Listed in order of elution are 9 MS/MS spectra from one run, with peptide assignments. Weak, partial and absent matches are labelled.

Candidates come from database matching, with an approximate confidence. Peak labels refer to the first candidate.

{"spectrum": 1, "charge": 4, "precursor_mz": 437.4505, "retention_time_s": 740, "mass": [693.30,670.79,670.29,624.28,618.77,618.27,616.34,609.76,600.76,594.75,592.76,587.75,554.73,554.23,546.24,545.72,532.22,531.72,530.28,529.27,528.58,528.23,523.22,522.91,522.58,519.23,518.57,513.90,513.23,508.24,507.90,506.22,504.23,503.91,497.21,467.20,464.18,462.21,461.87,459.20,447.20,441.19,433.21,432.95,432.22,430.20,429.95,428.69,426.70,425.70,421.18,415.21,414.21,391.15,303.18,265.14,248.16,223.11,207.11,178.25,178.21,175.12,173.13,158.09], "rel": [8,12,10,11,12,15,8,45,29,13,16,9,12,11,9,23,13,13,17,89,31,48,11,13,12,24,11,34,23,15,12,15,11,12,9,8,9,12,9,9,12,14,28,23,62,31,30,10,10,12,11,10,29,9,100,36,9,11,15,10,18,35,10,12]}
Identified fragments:
| m/z | ion |
|---|---|
| 303.18 | y3 |
| 529.27 | y5 |
| 432.22 | y4 |
| 609.76 | b10++ |
| 265.14 | y5++ |
| 175.12 | y1 |
| 528.58 | y14+++ |
| 600.76 | b10-H2O++ |
| 414.21 | y4-H2O |
| 545.72 | b9++ |
| 432.95 | prec-H2O++++ |
| 158.09 | y1-NH3 |
| 462.21 | b8++ |
| 223.11 | a2 |
| 461.87 | y12+++ |
| 459.20 | int HSYA |
Sequence: YSLHSYATEKPEGAR + a calcium ion in place of two protons (+37.947 Da) (site open)
Conf.: 90%
Could also be: none close
Measured neutral mass: 1745.773 Da

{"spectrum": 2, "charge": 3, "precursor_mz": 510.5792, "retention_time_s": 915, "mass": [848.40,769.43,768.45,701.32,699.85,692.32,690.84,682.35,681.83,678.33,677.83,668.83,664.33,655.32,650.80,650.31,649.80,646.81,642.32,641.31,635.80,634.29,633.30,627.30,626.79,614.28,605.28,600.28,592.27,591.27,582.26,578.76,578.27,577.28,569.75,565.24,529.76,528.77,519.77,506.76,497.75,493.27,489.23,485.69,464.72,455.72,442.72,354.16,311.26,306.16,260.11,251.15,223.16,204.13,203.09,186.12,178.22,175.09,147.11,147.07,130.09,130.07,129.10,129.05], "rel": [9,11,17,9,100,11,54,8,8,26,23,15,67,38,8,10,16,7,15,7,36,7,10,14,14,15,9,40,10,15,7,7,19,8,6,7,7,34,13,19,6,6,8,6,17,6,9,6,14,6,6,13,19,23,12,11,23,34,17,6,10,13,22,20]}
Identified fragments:
| m/z | ion |
|---|---|
| 699.85 | y14++ |
| 664.33 | y13++ |
| 690.84 | y14-H2O++ |
| 655.32 | y13-H2O++ |
| 635.80 | y12++ |
| 175.09 | a2 |
| 204.13 | y2 |
| 129.10 | y1-H2O |
| 223.16 | int HI-CO |
| 768.45 | y8 |
| 147.11 | y1 |
| 627.30 | y12-NH3++ |
| 251.15 | int HI |
| 203.09 | b2 |
| 692.32 | b14++ |
| 186.12 | y2-H2O |
| 130.09 | y1-NH3 |
| 577.28 | y11-H2O++ |
| 485.69 | b9++ |
| 260.11 | b3 |
Sequence: MAGVDHIHAGTVVGK + a calcium ion in place of two protons (+37.947 Da) (site open)
Conf.: 90%
Could also be: none close
Measured neutral mass: 1528.716 Da

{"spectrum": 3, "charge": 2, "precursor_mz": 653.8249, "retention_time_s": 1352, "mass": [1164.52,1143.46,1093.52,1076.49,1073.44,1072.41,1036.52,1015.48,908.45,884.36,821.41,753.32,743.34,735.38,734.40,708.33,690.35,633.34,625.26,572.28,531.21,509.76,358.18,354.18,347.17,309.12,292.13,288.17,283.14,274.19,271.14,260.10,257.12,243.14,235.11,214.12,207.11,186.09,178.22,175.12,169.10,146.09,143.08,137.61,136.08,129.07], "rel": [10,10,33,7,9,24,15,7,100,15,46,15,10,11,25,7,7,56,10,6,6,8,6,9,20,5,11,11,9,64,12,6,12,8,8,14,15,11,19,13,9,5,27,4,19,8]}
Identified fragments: none made
Sequence: no confident match
Measured neutral mass: 1305.635 Da

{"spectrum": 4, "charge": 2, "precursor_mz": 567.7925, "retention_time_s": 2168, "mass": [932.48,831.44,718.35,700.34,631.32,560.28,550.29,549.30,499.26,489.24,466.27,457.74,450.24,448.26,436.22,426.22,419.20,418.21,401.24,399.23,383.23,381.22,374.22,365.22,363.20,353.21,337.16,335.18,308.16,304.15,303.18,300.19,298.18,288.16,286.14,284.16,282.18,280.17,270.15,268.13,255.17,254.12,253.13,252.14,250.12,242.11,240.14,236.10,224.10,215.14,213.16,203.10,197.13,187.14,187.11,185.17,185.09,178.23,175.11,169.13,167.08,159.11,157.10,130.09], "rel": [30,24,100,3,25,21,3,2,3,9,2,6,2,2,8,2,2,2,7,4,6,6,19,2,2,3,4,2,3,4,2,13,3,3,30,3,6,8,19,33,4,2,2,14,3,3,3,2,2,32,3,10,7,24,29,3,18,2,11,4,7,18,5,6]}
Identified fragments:
| m/z | ion |
|---|---|
| 718.35 | y8 |
| 215.14 | int TI |
| 932.48 | y10 |
| 286.14 | b3-H2O |
| 631.32 | y7 |
| 831.44 | y9 |
| 187.14 | int TI-CO |
| 560.28 | y6 |
| 374.22 | y4 |
| 185.09 | b2-H2O |
| 175.11 | a2 |
| 203.10 | b2 |
| 489.24 | y5 |
| 197.13 | int TI-H2O |
| 457.74 | y10-H2O++ |
| 304.15 | b3 |
| 399.23 | b4-H2O |
| 700.34 | y8-H2O |
| 303.18 | y3 |
Sequence: TTTISAADAAGR
Conf.: 99%
Could also be: none close
PTMs: none
Molecular formula: C45H79N15O19
Calculated monoisotopic mass: 1133.5677 Da
Error: +2.4 ppm
Explained intensity: 59%
Backbone bonds with an ion: 8 of 11
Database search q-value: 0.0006
Measured neutral mass: 1133.570 Da
Order not fixed by the main ion series: A10-R12

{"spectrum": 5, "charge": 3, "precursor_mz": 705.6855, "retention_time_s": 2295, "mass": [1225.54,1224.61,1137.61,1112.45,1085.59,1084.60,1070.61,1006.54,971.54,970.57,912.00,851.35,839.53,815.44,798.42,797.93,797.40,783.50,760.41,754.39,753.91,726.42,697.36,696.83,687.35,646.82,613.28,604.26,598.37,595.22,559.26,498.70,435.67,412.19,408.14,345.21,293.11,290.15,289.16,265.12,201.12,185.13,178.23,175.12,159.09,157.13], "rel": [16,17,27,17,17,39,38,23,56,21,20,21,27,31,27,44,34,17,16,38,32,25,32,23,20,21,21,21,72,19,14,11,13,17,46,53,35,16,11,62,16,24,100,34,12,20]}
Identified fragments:
| m/z | ion |
|---|---|
| 598.37 | y5 |
| 265.12 | a2 |
| 408.14 | b3 |
| 1084.60 | y9 |
| 293.11 | b2 |
| 797.40 | y14++ |
| 175.12 | y1 |
| 753.91 | y13++ |
| 839.53 | y7 |
| 726.42 | y6 |
| 970.57 | y8 |
| 289.16 | y2 |
Sequence: YEDISPTSHNMLQPLVNR selected as M+1
Conf.: 99%
Could also be: none close
PTMs: none
Molecular formula: C91H144N26O30S
Calculated monoisotopic mass: 2113.0262 Da
Explained intensity: 33%
Backbone bonds with an ion: 11 of 17
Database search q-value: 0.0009
Measured neutral mass: 2114.035 Da (M+1 peak)
Order not fixed by the main ion series: Y1-E2, P6-H9, P14-V16

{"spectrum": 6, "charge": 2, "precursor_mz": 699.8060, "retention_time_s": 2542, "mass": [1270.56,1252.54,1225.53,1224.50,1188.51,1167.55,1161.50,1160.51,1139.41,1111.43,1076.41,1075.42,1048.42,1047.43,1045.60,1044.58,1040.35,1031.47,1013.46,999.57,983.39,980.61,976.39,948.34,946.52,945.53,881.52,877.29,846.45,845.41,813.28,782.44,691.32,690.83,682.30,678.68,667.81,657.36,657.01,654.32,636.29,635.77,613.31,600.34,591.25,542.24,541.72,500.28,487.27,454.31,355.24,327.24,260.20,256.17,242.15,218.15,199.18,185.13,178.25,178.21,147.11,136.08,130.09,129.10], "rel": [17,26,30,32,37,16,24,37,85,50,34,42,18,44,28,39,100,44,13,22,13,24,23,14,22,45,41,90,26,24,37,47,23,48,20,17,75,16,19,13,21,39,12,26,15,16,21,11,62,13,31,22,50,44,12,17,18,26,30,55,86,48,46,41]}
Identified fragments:
| m/z | ion |
|---|---|
| 1040.35 | b8 |
| 877.29 | b7 |
| 147.11 | y1 |
| 1139.41 | b9 |
| 260.20 | y2 |
| 1111.43 | a9 |
| 136.08 | imm. Y |
| 130.09 | y1-NH3 |
| 1031.47 | y8 |
| 1075.42 | b9-CH4SO |
| 129.10 | y1-H2O |
| 845.41 | y7 |
Sequence: M[Oxidation]GYWDADYVIK with a sodium ion in place of a proton (+21.982 Da); the site is not settled
Conf.: 90%
Could also be: none close
Measured neutral mass: 1397.597 Da

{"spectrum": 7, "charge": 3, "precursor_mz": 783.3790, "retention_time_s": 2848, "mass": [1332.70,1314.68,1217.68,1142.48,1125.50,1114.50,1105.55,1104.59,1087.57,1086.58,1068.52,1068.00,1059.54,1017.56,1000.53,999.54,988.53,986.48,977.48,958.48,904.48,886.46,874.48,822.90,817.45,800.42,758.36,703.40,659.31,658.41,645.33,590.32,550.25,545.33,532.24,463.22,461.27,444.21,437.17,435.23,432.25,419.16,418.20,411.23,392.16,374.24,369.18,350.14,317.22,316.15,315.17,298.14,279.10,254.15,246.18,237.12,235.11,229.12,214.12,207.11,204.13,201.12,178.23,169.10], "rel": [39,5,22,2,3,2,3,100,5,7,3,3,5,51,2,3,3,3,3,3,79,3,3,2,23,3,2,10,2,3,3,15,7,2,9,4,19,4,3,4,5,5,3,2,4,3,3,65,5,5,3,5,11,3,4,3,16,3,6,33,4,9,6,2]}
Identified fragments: none made
Sequence: no confident match
Measured neutral mass: 2347.115 Da

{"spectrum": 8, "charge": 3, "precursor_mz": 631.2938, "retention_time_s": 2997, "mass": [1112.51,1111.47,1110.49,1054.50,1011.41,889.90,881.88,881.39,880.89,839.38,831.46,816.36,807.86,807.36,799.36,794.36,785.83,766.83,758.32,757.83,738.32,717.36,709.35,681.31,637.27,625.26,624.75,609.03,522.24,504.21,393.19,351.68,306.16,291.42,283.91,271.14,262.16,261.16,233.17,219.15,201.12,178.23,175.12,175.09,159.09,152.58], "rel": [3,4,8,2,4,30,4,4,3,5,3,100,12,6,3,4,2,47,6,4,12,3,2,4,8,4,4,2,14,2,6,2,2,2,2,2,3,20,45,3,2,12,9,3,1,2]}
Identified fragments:
| m/z | ion |
|---|---|
| 816.36 | y14++ |
| 766.83 | y13++ |
| 233.17 | a2 |
| 889.90 | y15++ |
| 261.16 | b2 |
| 522.24 | y4 |
| 807.86 | y14-NH3++ |
| 738.32 | y12++ |
| 175.12 | y1 |
| 807.36 | y14-H2O++ |
| 393.19 | y3 |
| 758.32 | y13-NH3++ |
| 625.26 | y10++ M+1 |
| 624.75 | y10++ |
| 881.39 | y15-NH3++ |
| 757.83 | y13-H2O++ |
| 880.89 | y15-H2O++ |
| 306.16 | y2 |
| 159.09 | imm. W |
Sequence: LFVGNLSWNTTDESMR + a sodium ion in place of a proton (+21.982 Da) (site open)
Conf.: 90%
Could also be: none close
Measured neutral mass: 1890.860 Da

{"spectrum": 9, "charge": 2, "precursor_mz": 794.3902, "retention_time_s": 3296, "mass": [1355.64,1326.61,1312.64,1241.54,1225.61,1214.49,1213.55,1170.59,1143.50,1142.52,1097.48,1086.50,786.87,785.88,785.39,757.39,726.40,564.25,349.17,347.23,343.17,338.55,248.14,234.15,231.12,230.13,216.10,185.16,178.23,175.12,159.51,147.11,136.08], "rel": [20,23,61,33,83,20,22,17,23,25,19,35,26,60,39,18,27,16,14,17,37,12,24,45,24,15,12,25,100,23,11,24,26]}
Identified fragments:
| m/z | ion |
|---|---|
| 1225.61 | y11 |
| 1312.64 | y12 |
| 234.15 | y2 |
| 785.39 | prec-H2O++ |
| 1241.54 | b11 |
| 248.14 | a2 |
| 147.11 | y1 |
| 1213.55 | a11 |
| 347.23 | y3 |
Sequence: QFSPEEISAMVLSK with a sodium ion in place of a proton (+21.982 Da) (unlocalised)
Conf.: 40%
Could also be: none close
Measured neutral mass: 1586.766 Da

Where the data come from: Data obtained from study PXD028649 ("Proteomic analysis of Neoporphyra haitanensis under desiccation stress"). Species: Pyropia haitanensis. Sample conditions: material: thalli; treatment: hydrated (control). For digestion, trypsin was used. Precursors were fragmented using HCD; instrument: Orbitrap Fusion Lumos.